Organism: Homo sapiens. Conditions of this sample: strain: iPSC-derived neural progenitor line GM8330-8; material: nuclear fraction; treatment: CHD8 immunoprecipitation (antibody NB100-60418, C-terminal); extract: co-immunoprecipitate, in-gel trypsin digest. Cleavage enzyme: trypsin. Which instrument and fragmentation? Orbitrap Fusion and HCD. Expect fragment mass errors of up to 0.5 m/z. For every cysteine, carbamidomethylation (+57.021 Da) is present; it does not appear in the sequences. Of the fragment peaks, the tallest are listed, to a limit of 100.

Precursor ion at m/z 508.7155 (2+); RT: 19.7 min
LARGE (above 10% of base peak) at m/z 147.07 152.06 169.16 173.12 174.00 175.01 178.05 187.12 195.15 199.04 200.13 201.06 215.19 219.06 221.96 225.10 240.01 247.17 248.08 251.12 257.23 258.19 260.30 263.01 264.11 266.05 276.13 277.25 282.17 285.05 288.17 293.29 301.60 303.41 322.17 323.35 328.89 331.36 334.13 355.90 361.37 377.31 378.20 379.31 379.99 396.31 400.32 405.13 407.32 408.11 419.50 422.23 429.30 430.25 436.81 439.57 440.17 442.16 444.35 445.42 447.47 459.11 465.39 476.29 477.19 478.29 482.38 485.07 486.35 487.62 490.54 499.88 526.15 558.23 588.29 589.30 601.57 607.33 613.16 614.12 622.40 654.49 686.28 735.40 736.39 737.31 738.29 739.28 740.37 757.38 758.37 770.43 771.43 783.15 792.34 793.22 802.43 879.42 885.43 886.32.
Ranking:
1) MDYETTEK - 90%
Mods: none
Molecular formula: C42H65N9O18S
Theoretical neutral mass: 1015.4168 Da
Mass error: -0.4 ppm
Intensity explained: 19%
Bonds covered: 7 of 7
Protein: FH1/FH2 domain-containing protein 3 (FHOD3, Q2V2M9)
Location: 1054-1061
Taxon: Homo sapiens
Precursor neutral mass: 1015.416 Da
Order taken from the database: none
Peak labels: 147.07 y1, 499.88 prec-H2O^2+, 885.43 y7, 770.43 y6, 377.31 y3, 247.17 b2, 258.19 y2-H2O, 478.29 y4, 219.06 a2, 771.43 y6 isotope, 886.32 y7 isotope, 589.30 y5-H2O, 276.13 y2, 607.33 y5